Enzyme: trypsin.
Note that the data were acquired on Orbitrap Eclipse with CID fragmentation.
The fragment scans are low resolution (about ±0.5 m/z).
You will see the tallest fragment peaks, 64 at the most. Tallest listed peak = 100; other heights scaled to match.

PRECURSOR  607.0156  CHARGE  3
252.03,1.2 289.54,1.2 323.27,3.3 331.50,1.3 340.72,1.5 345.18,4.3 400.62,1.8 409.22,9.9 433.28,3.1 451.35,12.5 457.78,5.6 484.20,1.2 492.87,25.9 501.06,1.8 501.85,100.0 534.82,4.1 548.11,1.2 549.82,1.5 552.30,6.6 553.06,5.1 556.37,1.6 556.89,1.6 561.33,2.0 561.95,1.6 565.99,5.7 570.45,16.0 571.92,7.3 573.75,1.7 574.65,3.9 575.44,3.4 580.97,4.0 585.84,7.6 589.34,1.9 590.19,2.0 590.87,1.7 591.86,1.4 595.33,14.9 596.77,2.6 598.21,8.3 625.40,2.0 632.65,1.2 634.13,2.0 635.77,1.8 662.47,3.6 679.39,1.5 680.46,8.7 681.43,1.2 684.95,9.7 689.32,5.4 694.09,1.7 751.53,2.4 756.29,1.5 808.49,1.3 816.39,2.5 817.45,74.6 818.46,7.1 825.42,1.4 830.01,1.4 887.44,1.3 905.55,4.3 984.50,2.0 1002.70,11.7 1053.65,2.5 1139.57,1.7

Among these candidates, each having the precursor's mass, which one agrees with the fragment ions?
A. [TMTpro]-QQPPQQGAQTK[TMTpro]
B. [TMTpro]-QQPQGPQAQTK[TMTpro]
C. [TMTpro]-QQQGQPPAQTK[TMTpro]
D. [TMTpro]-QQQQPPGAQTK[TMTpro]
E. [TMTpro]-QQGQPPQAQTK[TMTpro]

Option D.

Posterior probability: 99%
Ions assigned: 501.85 -> y7(2+), 817.45 -> b4, 492.87 -> y7-H2O(2+), 570.45 -> b8(2+), 451.35 -> y1, 1002.70 -> y7, 409.22 -> b4(2+), 684.95 -> b10(2+) or y10-H2O(2+), 680.46 -> y3, 818.46 -> b4 iso1, 552.30 -> y2, 565.99 -> y8(2+), 457.78 -> b5(2+), 689.32 -> b3, 905.55 -> y6, 534.82 -> b7(2+), 662.47 -> y3-H2O, 751.53 -> y4, 808.49 -> y5, 681.43 -> y3 iso1